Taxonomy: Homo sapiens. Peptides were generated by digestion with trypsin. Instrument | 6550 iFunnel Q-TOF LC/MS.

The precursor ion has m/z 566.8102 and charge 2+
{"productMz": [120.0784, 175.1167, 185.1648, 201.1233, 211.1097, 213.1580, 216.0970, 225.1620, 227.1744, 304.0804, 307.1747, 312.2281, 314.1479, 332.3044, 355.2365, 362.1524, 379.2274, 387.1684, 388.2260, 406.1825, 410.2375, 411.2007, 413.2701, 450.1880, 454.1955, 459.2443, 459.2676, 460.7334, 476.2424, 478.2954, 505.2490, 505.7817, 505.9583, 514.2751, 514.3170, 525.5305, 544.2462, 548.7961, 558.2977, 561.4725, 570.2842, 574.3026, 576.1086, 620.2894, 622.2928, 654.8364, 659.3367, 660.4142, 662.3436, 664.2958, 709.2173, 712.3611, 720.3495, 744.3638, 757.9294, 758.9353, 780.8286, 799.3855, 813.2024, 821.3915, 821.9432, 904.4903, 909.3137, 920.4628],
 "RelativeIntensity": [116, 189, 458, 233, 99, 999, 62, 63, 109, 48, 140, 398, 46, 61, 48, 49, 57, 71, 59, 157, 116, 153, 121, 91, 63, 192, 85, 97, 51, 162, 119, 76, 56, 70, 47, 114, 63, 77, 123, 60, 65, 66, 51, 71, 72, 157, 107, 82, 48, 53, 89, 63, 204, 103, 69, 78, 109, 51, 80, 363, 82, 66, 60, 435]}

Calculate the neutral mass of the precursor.
Subtract 1.00728 from the m/z and multiply the result by 2: 1131.606 Da.

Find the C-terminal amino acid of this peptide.
Arginine (R)

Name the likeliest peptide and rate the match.
VLVTTNVC[Carbamidomethyl]AR
Match probability: 99%
Lower-ranked matches: nothing close

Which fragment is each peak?
175.1167 -> y1, 185.1648 -> a2, 201.1233 -> internal VT, 213.1580 -> b2, 216.0970 -> internal TN, 312.2281 -> b3, 406.1825 -> y3, 411.2007 -> y7^2, 413.2701 -> b4, 460.7334 -> y8^2, 505.2490 -> y4, 514.3170 -> b5, 558.2977 -> precursor-NH3^2, 720.3495 -> y6, 821.3915 -> y7, 920.4628 -> y8

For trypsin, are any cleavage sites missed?
None present.

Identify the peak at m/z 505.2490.
The m/z 505.2490 peak is y4, meaning the last 4 residues (VCAR), charge 1+.

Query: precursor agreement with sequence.
Against the calculated m/z of 566.8108, the error is -1.0 ppm.